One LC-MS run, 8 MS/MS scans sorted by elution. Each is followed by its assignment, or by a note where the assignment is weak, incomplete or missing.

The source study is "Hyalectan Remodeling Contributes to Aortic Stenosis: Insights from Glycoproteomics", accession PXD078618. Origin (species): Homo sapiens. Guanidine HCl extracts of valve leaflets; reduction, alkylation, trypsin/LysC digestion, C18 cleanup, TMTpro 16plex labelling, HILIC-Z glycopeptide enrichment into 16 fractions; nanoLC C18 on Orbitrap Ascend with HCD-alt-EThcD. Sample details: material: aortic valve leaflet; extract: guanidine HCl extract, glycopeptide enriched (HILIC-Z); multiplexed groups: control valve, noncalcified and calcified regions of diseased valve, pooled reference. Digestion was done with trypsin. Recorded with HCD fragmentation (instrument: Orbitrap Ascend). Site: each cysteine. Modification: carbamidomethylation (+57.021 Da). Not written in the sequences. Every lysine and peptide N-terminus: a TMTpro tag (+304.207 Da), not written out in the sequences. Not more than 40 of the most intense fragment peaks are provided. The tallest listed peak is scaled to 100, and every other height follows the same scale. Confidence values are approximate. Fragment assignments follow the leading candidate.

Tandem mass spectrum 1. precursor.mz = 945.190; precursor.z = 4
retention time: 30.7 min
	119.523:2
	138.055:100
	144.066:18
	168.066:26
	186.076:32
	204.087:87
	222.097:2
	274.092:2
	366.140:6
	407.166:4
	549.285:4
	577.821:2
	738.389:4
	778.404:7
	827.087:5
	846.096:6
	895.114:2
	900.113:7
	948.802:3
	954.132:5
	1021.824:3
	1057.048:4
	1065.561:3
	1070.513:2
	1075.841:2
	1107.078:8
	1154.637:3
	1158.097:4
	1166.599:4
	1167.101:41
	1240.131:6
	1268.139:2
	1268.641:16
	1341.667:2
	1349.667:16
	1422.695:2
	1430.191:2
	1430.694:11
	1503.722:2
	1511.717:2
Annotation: none
Candidate peptides: unassigned

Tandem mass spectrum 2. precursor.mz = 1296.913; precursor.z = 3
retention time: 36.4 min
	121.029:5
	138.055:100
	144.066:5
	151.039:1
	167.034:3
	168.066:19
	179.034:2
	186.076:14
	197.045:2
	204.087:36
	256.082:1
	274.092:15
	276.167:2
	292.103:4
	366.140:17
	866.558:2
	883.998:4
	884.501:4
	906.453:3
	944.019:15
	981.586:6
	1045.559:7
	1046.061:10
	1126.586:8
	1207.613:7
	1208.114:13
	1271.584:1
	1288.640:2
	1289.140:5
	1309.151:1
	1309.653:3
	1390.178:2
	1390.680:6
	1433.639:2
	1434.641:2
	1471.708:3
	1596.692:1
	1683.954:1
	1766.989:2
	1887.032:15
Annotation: ox HexNAc fragment = 138.055, ox HexNAc fragment = 144.066, ox HexNAc-2H2O = 168.066, ox HexNAc-H2O = 186.076, ox HexNAc = 204.087, ox NeuAc-H2O = 274.092, y2 = 276.167, ox NeuAc = 292.103, ox HexHexNAc = 366.140, b2 = 866.558, Y1^2+ = 944.019, b3 = 981.586, Y2^2+ = 1045.559, Y2^2+ isotope = 1046.061, Y3^2+ = 1126.586, Y4^2+ = 1207.613, Y4^2+ isotope = 1208.114, Y5^2+ = 1288.640, Y5^2+ isotope = 1289.140, Y0 = 1683.954, Y1 = 1887.032
Candidate peptides:
1. KEDALN[+2204.7724]ETR (prob. 0.90)

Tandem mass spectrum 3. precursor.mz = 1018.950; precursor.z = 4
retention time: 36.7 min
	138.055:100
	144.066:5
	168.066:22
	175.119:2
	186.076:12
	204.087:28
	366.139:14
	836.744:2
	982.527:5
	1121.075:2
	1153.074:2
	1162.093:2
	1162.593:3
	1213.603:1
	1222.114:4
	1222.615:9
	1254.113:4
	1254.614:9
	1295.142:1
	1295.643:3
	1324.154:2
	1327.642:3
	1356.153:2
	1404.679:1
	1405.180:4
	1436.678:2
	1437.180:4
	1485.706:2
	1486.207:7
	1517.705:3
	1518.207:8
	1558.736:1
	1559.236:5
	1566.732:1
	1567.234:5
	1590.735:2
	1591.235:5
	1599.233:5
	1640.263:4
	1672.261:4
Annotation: ox HexNAc fragment = 138.055, ox HexNAc fragment = 144.066, ox HexNAc-2H2O = 168.066, y1 = 175.119, ox HexNAc-H2O = 186.076, ox HexNAc = 204.087, ox HexHexNAc = 366.139, b6 = 982.527, y10 = 1162.593, b8 = 1213.603, Y1^2+ = 1254.113, Y1^2+ isotope = 1254.614, Y3^2+ = 1436.678, Y3^2+ isotope = 1437.180, Y4^2+ = 1517.705, Y4^2+ isotope = 1518.207
Candidate peptides:
1. RGTFTDCALAN[+1768.6395]M[+15.9949]TEQIR (prob. 0.90)

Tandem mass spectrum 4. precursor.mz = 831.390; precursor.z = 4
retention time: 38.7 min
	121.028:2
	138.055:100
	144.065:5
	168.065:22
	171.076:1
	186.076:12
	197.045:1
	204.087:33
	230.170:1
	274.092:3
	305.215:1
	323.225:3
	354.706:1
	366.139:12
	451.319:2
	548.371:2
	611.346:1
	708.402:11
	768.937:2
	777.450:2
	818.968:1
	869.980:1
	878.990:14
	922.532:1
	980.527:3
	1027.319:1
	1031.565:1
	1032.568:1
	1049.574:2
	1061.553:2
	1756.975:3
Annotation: ox HexNAc fragment = 138.055, ox HexNAc fragment = 144.065, ox HexNAc-2H2O = 168.065, ox HexNAc-H2O = 186.076, ox HexNAc = 204.087, tag ion = 305.215, y3^2+ = 354.706, ox HexHexNAc = 366.139, y1 = 451.319, y2 = 611.346, y3 = 708.402, Y0^2+ = 777.450, Y1^2+ = 878.990, y5 = 922.532, Y2^2+ = 980.527, Y3^2+ = 1061.553, Y1 = 1756.975
Candidate peptides:
1. GGNVTLPCK plus an N-glycan near 1769 Da; its composition is open (prob. 0.90)

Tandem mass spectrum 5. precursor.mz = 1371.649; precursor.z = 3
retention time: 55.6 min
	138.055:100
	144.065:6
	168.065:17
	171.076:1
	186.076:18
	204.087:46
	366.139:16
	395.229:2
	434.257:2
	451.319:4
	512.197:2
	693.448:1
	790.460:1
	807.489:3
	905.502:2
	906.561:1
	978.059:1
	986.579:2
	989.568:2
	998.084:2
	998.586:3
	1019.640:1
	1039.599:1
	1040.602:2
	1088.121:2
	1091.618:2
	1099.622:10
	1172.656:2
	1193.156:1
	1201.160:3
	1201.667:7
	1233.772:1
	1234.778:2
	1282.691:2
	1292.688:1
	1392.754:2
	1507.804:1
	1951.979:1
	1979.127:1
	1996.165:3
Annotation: ox HexNAc fragment = 138.055, ox HexNAc fragment = 144.065, ox HexNAc-2H2O = 168.065, ox HexNAc-H2O = 186.076, ox HexNAc = 204.087, ox HexHexNAc = 366.139, b1 = 434.257, y1 = 451.319, ox HexHexNAcFuc = 512.197, y3 = 693.448, y4-17 = 790.460, y4 = 807.489, y5 = 906.561, Y0^2+ = 998.084, Y0^2+ isotope = 998.586, y6 = 1019.640, Y1^2+ = 1099.622, Y1+Fuc^2+ = 1172.656, Y2^2+ = 1201.160, Y2^2+ isotope = 1201.667, y8 = 1233.772, y8 isotope = 1234.778
Candidate peptides:
1. EVNDTLLVNELK with an N-glycan of about 2118 Da, composition not settled (prob. 0.90)

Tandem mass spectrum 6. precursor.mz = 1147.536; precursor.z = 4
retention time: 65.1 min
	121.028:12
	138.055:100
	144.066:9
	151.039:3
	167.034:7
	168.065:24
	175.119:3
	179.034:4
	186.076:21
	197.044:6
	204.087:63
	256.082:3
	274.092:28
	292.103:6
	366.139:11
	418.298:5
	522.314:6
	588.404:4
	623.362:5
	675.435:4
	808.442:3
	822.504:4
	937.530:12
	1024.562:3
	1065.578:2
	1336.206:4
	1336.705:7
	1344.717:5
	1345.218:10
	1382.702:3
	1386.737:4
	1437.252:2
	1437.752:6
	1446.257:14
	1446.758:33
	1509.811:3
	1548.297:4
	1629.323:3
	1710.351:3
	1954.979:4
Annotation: none
Candidate peptides: unidentified

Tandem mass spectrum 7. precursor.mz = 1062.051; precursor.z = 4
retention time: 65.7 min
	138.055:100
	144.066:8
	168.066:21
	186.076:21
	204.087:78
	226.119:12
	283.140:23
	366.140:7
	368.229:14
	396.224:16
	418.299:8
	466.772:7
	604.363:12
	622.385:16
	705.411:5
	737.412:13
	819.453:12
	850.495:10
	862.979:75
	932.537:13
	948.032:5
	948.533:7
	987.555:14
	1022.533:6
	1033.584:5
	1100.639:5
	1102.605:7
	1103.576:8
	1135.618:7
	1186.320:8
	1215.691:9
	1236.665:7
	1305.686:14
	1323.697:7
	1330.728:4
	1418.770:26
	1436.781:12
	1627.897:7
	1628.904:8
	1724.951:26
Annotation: none
Candidate peptides: none found

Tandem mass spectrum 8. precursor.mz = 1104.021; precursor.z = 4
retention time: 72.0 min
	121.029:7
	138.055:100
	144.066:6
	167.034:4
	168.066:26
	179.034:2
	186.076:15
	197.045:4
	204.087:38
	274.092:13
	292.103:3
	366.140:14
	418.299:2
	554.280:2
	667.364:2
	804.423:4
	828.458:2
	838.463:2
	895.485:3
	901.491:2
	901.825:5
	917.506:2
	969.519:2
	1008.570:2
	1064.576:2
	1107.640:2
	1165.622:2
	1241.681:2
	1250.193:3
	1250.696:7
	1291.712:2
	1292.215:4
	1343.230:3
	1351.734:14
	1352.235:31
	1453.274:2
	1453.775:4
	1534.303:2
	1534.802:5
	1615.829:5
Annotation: ox HexNAc fragment = 138.055, ox HexNAc fragment = 144.066, ox HexNAc-2H2O = 168.066, ox HexNAc-H2O = 186.076, ox HexNAc = 204.087, ox NeuAc-H2O = 274.092, ox NeuAc = 292.103, ox HexHexNAc = 366.140, b1 = 418.299, y4 = 554.280, y5 = 667.364, y6 = 804.423, b5 = 838.463, b6 = 895.485, Y1^3+ = 901.491, Y1^3+ isotope = 901.825, y7 = 917.506, y16^2+ = 969.519, b7 = 1008.570, y8 = 1064.576, b8 = 1107.640, y9 = 1165.622, Y0^2+ = 1250.193, Y0^2+ isotope = 1250.696, Y1^2+ = 1351.734, Y1^2+ isotope = 1352.235, Y2^2+ = 1453.274, Y2^2+ isotope = 1453.775, Y3^2+ = 1534.303, Y3^2+ isotope = 1534.802
Candidate peptides:
1. LGSFEGLVN[+1913.6770]LTFIHLQHNR (prob. 0.90)